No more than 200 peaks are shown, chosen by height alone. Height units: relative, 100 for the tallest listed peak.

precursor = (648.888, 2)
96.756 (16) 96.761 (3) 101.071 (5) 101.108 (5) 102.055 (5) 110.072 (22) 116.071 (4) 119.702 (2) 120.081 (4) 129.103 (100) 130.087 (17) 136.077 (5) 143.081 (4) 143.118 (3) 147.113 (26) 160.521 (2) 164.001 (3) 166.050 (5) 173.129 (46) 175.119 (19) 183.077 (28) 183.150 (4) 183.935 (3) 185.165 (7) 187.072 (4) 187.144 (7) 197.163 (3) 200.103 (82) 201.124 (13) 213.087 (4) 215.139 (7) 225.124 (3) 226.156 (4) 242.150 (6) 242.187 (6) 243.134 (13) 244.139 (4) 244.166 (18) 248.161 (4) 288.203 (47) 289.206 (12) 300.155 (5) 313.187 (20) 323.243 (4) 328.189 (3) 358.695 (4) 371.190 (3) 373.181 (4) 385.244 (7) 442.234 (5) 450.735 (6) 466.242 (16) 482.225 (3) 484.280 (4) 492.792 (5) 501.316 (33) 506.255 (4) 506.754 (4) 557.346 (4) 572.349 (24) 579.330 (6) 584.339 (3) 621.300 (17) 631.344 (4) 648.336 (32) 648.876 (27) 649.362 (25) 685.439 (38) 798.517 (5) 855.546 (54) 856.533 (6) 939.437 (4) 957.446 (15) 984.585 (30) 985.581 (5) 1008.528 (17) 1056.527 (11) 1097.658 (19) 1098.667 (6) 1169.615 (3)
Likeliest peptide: AQLEGIIAPTRK [99%]
PTMs: none
Monoisotopic mass: 1295.7561 Da
Source protein: Axonemal dynein light chain p33 (TRIADDRAFT_27491, B3S206)
Precursor neutral mass: 1295.761 Da
Assignments: 101.071 [Imm-Q], 101.108 [Imm-K], 102.055 [Imm-E], 129.103 [y1-H2O], 130.087 [y1-NH3], 147.113 [y1], 183.077 [b2-NH3], 187.072 [int(EG)], 200.103 [b2], 215.139 [int(LE-CO)], 225.124 [int(LE-H2O)], 242.150 [int(QL)], 243.134 [int(LE)], 244.139 [int(LE) isotope], 300.155 [int(LEG)], 313.187 [b3], 371.190 [int(QLE)], 442.234 [b4], 482.225 [b5-NH3], 484.280 [y4-NH3], 492.792 [y9 2+], 501.316 [y4], 572.349 [y5], 685.439 [y6], 798.517 [y7], 855.546 [y8], 984.585 [y9], 985.581 [y9 isotope], 1097.658 [y10], 1098.667 [y10 isotope]

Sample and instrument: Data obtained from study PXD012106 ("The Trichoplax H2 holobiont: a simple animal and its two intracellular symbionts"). The sample was prepared from Trichoplax sp. H2. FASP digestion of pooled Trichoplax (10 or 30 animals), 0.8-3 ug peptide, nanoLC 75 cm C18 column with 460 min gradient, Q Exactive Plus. Sample details: material: whole animals. Cleaved with trypsin. How were the ions fragmented? By HCD.